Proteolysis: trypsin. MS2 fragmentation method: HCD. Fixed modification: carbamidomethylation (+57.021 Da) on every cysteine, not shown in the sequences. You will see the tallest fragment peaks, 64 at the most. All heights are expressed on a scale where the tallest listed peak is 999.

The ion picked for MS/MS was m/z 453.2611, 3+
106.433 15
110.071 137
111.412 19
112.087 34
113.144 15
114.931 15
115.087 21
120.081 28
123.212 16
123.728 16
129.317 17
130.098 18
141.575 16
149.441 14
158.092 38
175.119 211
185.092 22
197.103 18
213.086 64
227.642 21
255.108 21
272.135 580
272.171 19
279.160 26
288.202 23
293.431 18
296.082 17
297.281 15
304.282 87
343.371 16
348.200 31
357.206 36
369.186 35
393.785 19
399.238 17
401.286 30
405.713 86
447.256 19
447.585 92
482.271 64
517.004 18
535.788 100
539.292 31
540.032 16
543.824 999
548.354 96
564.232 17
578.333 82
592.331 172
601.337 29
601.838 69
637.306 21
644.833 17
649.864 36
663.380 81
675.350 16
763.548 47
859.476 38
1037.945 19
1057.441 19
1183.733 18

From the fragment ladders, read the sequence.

A neutral mass of 1356.761 Da follows from the precursor at m/z 453.2611 with charge 3+.

y ladder as read from the C-terminus, with water plus a proton (19.018) as the base:
y1 175.119: +156.101 = R
y2 288.202: +113.083 = L/I
y3 401.286: +113.084 = L/I
y4 548.354: +147.068 = F
y5 663.380: +115.026 = D
Mass difference, last y ion to MH+: 694.39 = a gap that this step does not resolve

b series read N-terminus first; origin at a proton (1.007):
b2 272.135: +271.128 = perhaps D + R (order unknown)
b3 369.186: +97.051 = P
b4 482.271: +113.085 = L/I
b5 539.292: +57.021 = G

Joining the ladders at b 539.292 and y 663.380: 156.10 = R

The steps fix <271.128>PLGRDFLLR, where a mass stands for residues that they leave open. L is written for L/I.

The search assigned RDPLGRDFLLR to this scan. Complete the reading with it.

RD weighs 271.128, for the gap of 271.128.
Whole peptide: calculated 1356.763 Da, measured 1356.761.

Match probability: 99%
Marked peaks:
175.119 y1
288.202 y2
401.286 y3
548.354 y4
663.380 y5
543.824 y9^2+
601.337 y10^2+
272.135 b2
369.186 b3
482.271 b4
539.292 b5
348.200 b6^2+
405.713 b7^2+
535.788 b9^2+
592.331 b10^2+
158.092 y1-NH3
859.476 y7-NH3
255.108 b2-NH3
447.256 precursor-H2O^3+
447.585 precursor-NH3^3+
185.092 internal DP-CO
213.086 internal DP
112.087 imm R-NH3
120.081 imm F